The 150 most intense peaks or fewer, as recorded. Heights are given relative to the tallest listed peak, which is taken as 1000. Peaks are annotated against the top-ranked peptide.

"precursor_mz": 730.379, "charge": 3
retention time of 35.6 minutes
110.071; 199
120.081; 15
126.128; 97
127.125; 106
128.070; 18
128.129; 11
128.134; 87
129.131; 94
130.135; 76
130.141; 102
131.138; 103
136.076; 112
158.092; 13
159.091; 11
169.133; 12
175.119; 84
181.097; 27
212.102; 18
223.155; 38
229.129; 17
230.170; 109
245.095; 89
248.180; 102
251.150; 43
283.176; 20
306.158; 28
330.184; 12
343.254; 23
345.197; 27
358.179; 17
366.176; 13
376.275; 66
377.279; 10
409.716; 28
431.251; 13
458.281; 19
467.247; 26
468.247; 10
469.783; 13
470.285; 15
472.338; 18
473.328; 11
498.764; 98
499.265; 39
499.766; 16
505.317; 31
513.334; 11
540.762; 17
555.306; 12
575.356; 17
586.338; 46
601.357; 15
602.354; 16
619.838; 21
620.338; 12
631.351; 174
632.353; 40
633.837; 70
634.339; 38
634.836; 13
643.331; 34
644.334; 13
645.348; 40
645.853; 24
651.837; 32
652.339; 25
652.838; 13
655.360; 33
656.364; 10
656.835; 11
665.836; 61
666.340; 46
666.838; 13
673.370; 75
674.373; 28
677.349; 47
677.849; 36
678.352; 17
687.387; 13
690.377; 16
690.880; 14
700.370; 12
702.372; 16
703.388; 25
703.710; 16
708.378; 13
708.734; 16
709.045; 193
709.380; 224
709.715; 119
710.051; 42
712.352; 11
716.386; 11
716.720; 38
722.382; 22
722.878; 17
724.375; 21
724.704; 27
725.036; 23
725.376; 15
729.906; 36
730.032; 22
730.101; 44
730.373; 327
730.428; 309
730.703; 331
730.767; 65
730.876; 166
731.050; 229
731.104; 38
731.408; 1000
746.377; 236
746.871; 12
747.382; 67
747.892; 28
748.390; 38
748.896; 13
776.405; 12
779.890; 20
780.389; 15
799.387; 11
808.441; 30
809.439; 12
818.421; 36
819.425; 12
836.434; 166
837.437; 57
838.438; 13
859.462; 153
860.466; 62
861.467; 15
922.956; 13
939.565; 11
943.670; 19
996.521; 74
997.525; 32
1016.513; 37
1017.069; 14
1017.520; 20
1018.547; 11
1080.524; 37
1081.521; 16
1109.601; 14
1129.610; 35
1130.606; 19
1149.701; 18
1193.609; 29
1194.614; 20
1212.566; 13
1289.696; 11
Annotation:
m/z 175.119: y1 +R
m/z 631.351: y7
m/z 746.377: y8 +N[Deamidated]
m/z 859.462: y9 +L
m/z 996.521: y10 +H
m/z 498.764: y10++
m/z 1109.601: y11 +I
m/z 555.306: y11++
m/z 677.349: y13++ +PM[Oxidation]
m/z 345.197: b1 +[TMT6plex]-D
m/z 458.281: b2 +L
m/z 586.338: b3 +Q
m/z 673.370: b4 +S
m/z 836.434: b5 +Y
m/z 1080.524: b7 +PM[Oxidation]
m/z 1193.609: b8 +I
m/z 665.836: b9++ +H
m/z 722.382: b10++ +L
m/z 779.890: b11++ +N[Deamidated]
m/z 922.956: b15++
m/z 158.092: y1-NH3
m/z 229.129: y2-NH3
m/z 1289.696: y13-CH4SO
m/z 645.348: y13-CH4SO++
m/z 655.360: b4-H2O
m/z 818.421: b5-H2O
m/z 1129.610: b8-CH4SO
m/z 656.835: b9-H2O++
m/z 808.441: a5
m/z 709.045: precursor-CH4SO+++
m/z 724.375: precursor-H2O+++
m/z 730.373: precursor+++
m/z 223.155: int. IH-CO
m/z 245.095: int. PM[Oxidation]
m/z 251.150: int. IH
m/z 358.179: int. PM[Oxidation]I
m/z 366.176: int. HLN[Deamidated]
m/z 110.071: imm(H)
m/z 136.076: imm(Y)
m/z 230.170: intact tag
m/z 126.128: reporter ion
m/z 127.125: reporter ion
m/z 128.129: reporter ion
m/z 128.134: reporter ion
m/z 129.131: reporter ion
m/z 130.135: reporter ion
m/z 130.141: reporter ion
m/z 131.138: reporter ion
m/z 499.265: y10++ M+1
m/z 499.766: y10++ M+2
m/z 632.353: y7 M+1
m/z 645.853: y13-CH4SO++ M+1
m/z 656.364: b4-H2O M+1
m/z 666.340: b9++ M+1
m/z 666.838: b9++ M+2
m/z 674.373: b4 M+1
m/z 677.849: y13++ M+1
m/z 678.352: y13++ M+2
m/z 709.380: precursor-CH4SO+++ M+1
m/z 709.715: precursor-CH4SO+++ M+2
m/z 710.051: precursor-CH4SO+++ M+3
m/z 722.878: b10++ M+1
m/z 724.704: precursor-H2O+++ M+1
m/z 725.036: precursor-H2O+++ M+2
m/z 725.376: precursor-H2O+++ M+3
m/z 730.703: precursor+++ M+1
m/z 747.382: y8 M+1
m/z 748.390: y8 M+2
m/z 780.389: b11++ M+1
m/z 809.439: a5 M+1
m/z 819.425: b5-H2O M+1
m/z 837.437: b5 M+1
m/z 838.438: b5 M+2
m/z 860.466: y9 M+1
m/z 861.467: y9 M+2
m/z 997.525: y10 M+1
m/z 1081.521: b7 M+1
m/z 1130.606: b8-CH4SO M+1
m/z 1194.614: b8 M+1
Proposed peptide: [TMT6plex]-DLQSYPM[Oxidation]IHLN[Deamidated]GTGAVAR
Confidence: almost certain
Lower-ranked matches: none in contention
Modifications: a TMT 6/10/11-plex tag on the N-terminus, oxidation on M7 and deamidation on N11
Theoretical neutral mass: 2188.1149 Da
Bonds covered: 12 of 17
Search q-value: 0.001
Neutral mass: 2188.115 Da
Residues the ladder does not order: P6-M7, G12-A15, V16-A17

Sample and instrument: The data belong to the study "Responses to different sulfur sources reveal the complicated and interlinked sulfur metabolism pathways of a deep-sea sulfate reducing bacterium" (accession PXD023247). Sample: Oceanidesulfovibrio marinus. Sample details: run type: fraction series; strain: CS1; material: cells. The digest was prepared with trypsin. Fragmentation: HCD; instrument: Q Exactive Plus.